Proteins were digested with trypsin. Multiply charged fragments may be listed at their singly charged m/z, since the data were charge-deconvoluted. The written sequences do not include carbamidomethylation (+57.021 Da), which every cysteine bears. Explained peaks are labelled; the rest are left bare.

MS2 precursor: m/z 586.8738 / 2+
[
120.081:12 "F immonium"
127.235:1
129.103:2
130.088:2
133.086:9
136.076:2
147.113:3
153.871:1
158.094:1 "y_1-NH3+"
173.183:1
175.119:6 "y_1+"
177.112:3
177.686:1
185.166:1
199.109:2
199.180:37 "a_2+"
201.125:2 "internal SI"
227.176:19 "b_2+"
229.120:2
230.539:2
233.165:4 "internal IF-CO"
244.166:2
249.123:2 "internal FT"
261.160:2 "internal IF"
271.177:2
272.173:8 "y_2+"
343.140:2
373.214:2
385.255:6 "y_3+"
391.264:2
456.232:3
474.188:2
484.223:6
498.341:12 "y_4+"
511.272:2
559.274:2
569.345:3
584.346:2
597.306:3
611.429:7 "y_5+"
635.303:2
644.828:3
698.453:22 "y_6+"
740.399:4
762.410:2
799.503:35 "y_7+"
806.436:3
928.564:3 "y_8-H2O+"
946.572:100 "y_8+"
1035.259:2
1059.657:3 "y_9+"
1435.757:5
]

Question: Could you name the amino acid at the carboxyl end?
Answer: Arginine, symbol R.

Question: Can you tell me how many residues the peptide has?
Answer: 10 residues in total.

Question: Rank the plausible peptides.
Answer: IIFTSILLPR, confident, 99%

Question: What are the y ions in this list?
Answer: y1, y2, y3, y4, y5, y6, y7, y8 and y9.

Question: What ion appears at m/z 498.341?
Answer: Ion y_4+ is the peak at m/z 498.341: the last 4 residues (LLPR), charge 1+.